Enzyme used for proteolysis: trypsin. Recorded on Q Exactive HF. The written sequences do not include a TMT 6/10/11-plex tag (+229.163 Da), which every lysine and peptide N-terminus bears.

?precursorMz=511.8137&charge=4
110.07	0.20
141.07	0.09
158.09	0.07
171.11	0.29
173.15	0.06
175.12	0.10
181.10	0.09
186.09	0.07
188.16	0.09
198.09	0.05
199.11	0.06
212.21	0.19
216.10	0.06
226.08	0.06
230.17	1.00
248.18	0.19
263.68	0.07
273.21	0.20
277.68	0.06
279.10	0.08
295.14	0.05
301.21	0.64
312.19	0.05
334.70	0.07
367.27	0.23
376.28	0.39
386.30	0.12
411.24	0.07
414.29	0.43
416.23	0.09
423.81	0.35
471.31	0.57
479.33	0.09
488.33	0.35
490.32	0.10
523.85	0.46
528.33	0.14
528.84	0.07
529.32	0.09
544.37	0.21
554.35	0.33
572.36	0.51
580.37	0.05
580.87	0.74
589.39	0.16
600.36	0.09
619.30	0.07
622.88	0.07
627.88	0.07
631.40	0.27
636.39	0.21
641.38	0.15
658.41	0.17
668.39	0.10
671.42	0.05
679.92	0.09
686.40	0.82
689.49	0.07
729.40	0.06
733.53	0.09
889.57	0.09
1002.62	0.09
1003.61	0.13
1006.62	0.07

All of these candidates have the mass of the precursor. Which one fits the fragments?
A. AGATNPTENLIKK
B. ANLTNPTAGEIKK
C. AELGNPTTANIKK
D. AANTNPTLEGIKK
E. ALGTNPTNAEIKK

Which one? E, ALGTNPTNAEIKK. The matched b and y ions number 5 for A, 7 for B, 6 for C, 5 for D and 14 for E.

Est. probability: 99%
Peak assignments: 158.09 = internal NA-CO, 171.11 = internal LG, 181.10 = internal PT-H2O, 186.09 = internal NA, 198.09 = internal TN-H2O, 199.11 = internal PT, 216.10 = internal TN, 230.17 = tag ion, 273.21 = a1, 301.21 = b1, 367.27 = y2²⁺, 376.28 = y1, 386.30 = a2, 414.29 = b2, 423.81 = y3²⁺, 471.31 = b3, 479.33 = y4-H2O²⁺, 488.33 = y4²⁺, 523.85 = y5²⁺, 544.37 = a4, 554.35 = b4-H2O, 572.36 = b4, 580.87 = y6²⁺, 622.88 = y7-NH3²⁺, 631.40 = y7²⁺, 658.41 = a5, 668.39 = b5-H2O, 671.42 = y8-NH3²⁺, 679.92 = y8²⁺, 686.40 = b5, 733.53 = y2
Probably mixed in: ADIAESQVNK (3+, m/z 511.63): 416.23 = b2, 490.32 = y2, 529.32 = b3, 589.39 = y3, 600.36 = b4, 729.40 = b5